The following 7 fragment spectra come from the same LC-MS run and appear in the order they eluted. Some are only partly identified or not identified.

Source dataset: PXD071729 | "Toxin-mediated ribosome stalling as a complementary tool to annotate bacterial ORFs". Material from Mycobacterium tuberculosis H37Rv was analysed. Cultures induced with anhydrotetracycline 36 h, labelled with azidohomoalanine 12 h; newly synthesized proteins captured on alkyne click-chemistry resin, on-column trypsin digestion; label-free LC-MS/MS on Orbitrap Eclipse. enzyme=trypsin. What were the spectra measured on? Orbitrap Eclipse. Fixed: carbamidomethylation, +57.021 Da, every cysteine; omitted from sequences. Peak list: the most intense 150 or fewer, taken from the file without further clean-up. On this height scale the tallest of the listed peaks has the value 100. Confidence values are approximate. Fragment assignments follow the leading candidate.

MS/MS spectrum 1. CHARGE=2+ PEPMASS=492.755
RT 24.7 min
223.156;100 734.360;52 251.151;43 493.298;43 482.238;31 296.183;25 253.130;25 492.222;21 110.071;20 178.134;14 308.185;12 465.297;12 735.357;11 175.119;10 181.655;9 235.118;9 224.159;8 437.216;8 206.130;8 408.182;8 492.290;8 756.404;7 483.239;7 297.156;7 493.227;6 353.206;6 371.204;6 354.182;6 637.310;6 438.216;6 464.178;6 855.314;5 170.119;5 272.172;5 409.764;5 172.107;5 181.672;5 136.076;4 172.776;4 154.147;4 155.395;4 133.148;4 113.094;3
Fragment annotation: no assignments
Best match: none found

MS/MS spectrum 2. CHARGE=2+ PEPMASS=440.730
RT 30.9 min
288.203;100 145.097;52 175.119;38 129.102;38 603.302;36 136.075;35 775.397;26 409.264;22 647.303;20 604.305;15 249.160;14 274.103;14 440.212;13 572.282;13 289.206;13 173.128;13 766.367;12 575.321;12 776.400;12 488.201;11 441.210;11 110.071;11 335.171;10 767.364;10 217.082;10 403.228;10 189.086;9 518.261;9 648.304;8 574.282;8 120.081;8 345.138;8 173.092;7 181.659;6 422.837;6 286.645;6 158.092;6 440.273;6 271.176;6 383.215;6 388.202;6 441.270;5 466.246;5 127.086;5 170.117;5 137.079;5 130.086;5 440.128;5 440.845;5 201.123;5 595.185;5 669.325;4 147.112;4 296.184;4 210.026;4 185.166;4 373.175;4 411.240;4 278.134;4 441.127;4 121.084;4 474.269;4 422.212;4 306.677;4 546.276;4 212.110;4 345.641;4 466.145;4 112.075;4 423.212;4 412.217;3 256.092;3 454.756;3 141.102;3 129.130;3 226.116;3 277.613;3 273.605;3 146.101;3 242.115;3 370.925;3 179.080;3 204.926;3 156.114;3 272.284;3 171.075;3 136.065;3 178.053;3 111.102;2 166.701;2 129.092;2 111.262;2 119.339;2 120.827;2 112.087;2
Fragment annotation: 175.12 (y1); 383.22 (y3); 546.28 (y4); 603.30 (y5); 766.37 (y6); 158.09 (y1-NH3); 249.16 (a2); 110.07 (imm(H)); 112.09 (imm(R-NH3)); 136.08 (imm(Y)); 137.08 (imm(Y) isotope); 604.31 (y5 isotope); 767.36 (y6 isotope)
Best match: LYGYAHR isolated at M+1
How sure: 0.80

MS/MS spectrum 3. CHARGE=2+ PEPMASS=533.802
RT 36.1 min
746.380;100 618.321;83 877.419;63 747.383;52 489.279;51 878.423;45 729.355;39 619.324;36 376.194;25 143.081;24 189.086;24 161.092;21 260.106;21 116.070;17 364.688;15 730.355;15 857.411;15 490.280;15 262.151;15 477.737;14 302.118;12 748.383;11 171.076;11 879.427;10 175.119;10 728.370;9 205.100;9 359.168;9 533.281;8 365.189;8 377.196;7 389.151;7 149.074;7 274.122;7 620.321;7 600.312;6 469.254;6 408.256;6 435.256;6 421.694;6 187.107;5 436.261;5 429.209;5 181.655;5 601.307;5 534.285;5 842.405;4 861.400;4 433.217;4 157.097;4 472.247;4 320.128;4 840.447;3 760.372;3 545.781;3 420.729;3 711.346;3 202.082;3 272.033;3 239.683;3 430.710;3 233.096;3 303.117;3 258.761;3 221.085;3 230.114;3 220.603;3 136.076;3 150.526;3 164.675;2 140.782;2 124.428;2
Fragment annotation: no assignments
Best match: no peptide assigned
Part of the spectrum fits: STMQELNSR (2+), giving 175.12 (y1); 189.09 (b2); 262.15 (y2); 320.13 (b3); 376.19 (y3); 489.28 (y4); 618.32 (y5); 746.38 (y6); 877.42 (y7)

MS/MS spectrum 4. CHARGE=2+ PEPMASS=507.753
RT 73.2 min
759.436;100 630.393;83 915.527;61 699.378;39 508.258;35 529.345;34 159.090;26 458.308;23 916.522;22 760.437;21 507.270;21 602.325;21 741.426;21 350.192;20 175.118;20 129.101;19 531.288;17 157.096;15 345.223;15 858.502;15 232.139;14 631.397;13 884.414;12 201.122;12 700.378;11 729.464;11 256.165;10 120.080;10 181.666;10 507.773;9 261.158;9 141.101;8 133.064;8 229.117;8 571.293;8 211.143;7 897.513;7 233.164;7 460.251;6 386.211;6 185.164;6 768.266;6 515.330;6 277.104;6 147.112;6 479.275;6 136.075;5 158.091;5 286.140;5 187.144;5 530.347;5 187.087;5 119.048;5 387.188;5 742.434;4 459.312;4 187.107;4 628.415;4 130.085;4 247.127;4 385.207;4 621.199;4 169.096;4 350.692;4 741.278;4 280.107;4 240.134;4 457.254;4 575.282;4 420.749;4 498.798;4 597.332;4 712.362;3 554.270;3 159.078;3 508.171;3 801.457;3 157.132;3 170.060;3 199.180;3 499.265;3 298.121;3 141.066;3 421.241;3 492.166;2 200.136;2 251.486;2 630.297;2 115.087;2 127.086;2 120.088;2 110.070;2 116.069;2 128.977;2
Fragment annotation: 175.12 (y1); 460.25 (y4); 531.29 (y5); 602.33 (y6); 699.38 (y7); 350.19 (y7++); 158.09 (y1-NH3); 298.12 (b2-H2O); 159.09 (imm(W)); 350.69 (y7++ isotope); 700.38 (y7 isotope)
Best match: [+42.0106]-SWPAAAVDR
How sure: 0.85
Probable co-eluting peptide: ADVTLQLVR (2+), giving 286.14 (b3); 387.19 (b4); 515.33 (y4); 628.42 (y5); 729.46 (y6)

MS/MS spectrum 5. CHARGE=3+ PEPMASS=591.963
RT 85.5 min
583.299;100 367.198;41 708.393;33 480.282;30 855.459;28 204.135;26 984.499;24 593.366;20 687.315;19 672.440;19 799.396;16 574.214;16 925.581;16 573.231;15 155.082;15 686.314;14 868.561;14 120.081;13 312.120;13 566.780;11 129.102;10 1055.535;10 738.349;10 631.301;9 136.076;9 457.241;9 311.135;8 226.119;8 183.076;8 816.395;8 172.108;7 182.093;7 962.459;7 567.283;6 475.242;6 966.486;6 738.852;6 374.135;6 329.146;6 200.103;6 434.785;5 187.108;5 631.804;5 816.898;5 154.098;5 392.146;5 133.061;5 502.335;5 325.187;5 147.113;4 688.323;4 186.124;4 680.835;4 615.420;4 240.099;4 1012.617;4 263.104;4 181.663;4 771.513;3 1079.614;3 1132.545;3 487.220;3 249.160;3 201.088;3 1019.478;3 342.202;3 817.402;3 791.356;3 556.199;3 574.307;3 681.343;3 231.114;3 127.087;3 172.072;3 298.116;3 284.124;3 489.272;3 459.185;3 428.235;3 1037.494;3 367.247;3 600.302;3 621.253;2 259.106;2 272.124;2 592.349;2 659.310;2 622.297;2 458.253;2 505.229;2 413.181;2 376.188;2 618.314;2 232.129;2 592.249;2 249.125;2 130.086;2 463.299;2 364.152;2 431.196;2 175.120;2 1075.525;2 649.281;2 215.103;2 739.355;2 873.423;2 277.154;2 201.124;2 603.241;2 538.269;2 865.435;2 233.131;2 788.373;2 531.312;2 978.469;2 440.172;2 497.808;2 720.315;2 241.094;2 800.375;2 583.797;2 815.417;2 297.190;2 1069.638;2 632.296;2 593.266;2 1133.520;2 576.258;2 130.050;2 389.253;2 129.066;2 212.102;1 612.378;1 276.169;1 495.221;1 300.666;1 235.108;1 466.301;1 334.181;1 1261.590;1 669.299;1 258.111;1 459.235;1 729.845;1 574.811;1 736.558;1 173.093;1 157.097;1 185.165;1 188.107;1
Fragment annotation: no assignments
Best match: no reliable match
Part of the spectrum fits: NGSGPVGLILTR (2+), giving 172.07 (b2); 175.12 (y1); 276.17 (y2); 389.25 (y3); 413.18 (b5); 502.34 (y4); 615.42 (y5); 672.44 (y6); 771.51 (y7); 868.56 (y8); 925.58 (y9); 1012.62 (y10); 1069.64 (y11)

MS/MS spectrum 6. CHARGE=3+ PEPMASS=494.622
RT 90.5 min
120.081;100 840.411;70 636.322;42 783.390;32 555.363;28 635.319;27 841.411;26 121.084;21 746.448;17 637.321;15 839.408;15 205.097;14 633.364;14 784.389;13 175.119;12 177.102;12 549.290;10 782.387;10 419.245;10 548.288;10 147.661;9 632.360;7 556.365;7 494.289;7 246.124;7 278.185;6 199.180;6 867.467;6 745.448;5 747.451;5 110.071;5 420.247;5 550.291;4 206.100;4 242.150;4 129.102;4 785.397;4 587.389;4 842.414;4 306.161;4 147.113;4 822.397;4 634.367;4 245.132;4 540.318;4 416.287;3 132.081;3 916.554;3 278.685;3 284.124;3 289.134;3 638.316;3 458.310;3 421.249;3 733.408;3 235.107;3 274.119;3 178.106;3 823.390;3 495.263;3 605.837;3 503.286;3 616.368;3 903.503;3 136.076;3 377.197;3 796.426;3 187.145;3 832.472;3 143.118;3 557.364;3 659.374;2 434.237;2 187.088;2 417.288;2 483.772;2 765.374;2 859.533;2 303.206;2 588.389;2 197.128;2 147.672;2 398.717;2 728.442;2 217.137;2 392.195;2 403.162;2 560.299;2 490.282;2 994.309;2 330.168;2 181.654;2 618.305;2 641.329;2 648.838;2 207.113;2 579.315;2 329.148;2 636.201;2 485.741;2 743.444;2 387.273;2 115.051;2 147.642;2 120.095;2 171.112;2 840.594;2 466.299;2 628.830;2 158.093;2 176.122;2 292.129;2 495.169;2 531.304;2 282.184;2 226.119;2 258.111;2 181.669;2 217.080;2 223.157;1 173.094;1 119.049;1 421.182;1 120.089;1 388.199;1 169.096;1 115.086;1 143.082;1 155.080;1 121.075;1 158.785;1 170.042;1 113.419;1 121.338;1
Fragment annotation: no assignments
Best match: unassigned
Part of the spectrum fits: FGFSEIMR (2+), giving 175.12 (y1); 205.10 (b2); 306.16 (y2); 419.25 (y3); 548.29 (y4); 635.32 (y5); 782.39 (y6); 839.41 (y7)

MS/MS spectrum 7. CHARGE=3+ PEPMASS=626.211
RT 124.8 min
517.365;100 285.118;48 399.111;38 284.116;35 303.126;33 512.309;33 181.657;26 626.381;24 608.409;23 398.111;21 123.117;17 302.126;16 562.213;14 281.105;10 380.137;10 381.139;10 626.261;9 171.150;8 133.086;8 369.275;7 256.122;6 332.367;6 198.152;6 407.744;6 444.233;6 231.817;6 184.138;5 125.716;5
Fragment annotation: no assignments
Best match: no reliable match